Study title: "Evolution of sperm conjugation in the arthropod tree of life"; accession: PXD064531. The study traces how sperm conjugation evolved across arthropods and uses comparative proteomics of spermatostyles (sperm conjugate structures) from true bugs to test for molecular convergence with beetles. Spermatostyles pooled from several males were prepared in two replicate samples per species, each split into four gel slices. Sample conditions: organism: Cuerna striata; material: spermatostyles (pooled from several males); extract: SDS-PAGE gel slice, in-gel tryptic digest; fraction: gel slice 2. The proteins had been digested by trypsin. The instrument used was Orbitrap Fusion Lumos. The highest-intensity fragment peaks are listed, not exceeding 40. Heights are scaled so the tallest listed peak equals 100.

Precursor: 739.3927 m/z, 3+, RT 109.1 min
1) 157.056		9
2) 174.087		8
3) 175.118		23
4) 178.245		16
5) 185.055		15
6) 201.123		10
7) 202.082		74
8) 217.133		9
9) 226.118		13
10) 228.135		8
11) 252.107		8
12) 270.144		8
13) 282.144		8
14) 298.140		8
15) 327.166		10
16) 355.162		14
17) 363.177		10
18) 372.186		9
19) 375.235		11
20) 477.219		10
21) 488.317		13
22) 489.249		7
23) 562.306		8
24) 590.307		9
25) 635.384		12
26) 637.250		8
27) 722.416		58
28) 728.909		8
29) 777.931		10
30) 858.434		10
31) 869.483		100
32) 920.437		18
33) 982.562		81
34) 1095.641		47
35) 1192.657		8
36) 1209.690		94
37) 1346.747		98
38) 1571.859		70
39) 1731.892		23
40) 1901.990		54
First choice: SNLGLC[Carbamidomethyl]PQHNLLFSFLTVR (99%)
Chemical formula: C100H158N28O27S | Bonds covered: 15 of 18 | Protein match: ABC transporter domain-containing protein (g.37359, A0A1B6GZC0) | Location: 143-161
Interpreted peaks:
  175.12 y1
  375.24 y3
  488.32 y4
  635.38 y5
  722.42 y6
  869.48 y7
  982.56 y8
  1095.64 y9
  1209.69 y10
  1346.75 y11
  1571.86 y13
  1731.89 y14
  1901.99 y16
  202.08 b2
  372.19 b4
  1192.66 y10-NH3
  728.91 y12-H2O++
  777.93 y13-NH3++
  185.06 b2-NH3
  298.14 b3-NH3
  355.16 b4-NH3
  174.09 a2
  201.12 internal-TV
  226.12 internal-PQ
  228.14 internal-NL
  252.11 internal-HN
  363.18 internal-PQH
  477.22 internal-PQHN